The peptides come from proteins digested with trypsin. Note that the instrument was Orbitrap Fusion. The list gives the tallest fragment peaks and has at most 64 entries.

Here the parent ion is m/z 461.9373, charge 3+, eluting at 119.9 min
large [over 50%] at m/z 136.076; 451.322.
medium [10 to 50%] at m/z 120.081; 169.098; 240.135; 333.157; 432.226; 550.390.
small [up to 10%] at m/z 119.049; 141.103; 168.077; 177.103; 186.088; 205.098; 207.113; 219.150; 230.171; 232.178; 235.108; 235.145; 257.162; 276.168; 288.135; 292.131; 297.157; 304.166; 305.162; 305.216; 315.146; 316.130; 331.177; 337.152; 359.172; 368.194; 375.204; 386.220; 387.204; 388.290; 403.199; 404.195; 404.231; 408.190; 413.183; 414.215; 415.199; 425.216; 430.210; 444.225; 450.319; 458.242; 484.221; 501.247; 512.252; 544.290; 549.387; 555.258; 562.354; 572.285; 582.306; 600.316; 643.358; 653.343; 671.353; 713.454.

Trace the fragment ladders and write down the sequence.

The precursor m/z of 461.9373 at charge 3+ translates to a neutral mass of 1382.790 Da.

The y series is read from the C-terminus and starts from water plus a proton (19.018):
y1 451.322: +432.304 = K(+304.21)
y2 550.390: +99.068 = V
y3 713.454: +163.064 = Y
Subtract the last y ion from the whole peptide (MH+): 670.34 = a stretch that the mass alone does not identify

The b ladder begins at 1.007 (a proton) and is read from the N-terminus:
b2 186.088: +185.081 = a gap that may be A + N, or G + Q (this step gives no order)
b3 333.157: +147.069 = F
b4 432.226: +99.069 = V
b6 600.316: +168.090 = a gap that may be A + P (this step gives no order)
b7 671.353: +71.037 = A
From the end of the b ladder to the whole peptide (MH+, less water): 694.43 = a stretch that the mass alone does not identify

These singly charged ions give only part of the sequence: (185.081 Da)FV(168.090 Da)AYVK(+304.21).

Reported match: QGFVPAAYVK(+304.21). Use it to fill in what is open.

185.081 Da is QG, whose residues add up to 185.080.
168.090 Da is PA, whose residues add up to 168.090.
Whole peptide: calculated 1382.788 Da, measured 1382.790.

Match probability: 99%
Identified fragments: immonium F 120.081; immonium Y 136.076; internal-PA-CO 141.103; b2-H2O 168.077; internal-PA 169.098; internal-GF-CO 177.103; b2 186.088; internal-GF 205.098; internal-AY-CO 207.113; internal-AY 235.108; internal-PAA 240.135; internal-GFV 304.166; a3 305.162; whole tag 305.216; b3-H2O 315.146; b3-NH3 316.130; b3 333.157; internal-PAAY 403.199; a4 404.231; b4-H2O 414.215; b4-NH3 415.199; b4 432.226; y1 451.322; b5-NH3 512.252; y2 550.390; b6-H2O 582.306; b6 600.316; a7 643.358; b7-H2O 653.343; b7 671.353; y3 713.454